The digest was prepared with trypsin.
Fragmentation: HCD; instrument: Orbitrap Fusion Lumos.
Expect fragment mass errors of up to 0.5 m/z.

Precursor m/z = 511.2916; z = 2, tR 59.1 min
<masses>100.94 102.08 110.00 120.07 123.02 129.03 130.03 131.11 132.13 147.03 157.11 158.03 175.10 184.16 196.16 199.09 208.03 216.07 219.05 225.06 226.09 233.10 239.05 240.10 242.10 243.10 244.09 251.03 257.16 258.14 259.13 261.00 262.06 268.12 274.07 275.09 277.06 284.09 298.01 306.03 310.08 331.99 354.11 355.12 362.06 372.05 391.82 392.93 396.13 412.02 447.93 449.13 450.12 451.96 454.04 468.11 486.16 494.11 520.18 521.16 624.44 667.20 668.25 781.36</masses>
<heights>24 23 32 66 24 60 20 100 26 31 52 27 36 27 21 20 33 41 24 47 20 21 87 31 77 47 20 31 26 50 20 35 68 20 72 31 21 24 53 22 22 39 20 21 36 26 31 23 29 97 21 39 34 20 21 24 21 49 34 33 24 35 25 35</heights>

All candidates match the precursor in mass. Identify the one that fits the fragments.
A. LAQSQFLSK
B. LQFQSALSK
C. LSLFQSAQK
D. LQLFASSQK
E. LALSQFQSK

Answer: D
Counting the matched b and y ions gives 3 for A, 2 for B, 3 for C, 10 for D and 3 for E.

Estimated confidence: 0.99
Marked peaks:
120.07,immonium F
129.03,y1-H2O
147.03,y1
225.06,b2-NH3 or y4++
242.10,b2
257.16,y2-H2O
275.09,y2
355.12,b3
362.06,y3
449.13,y4
520.18,y5
667.20,y6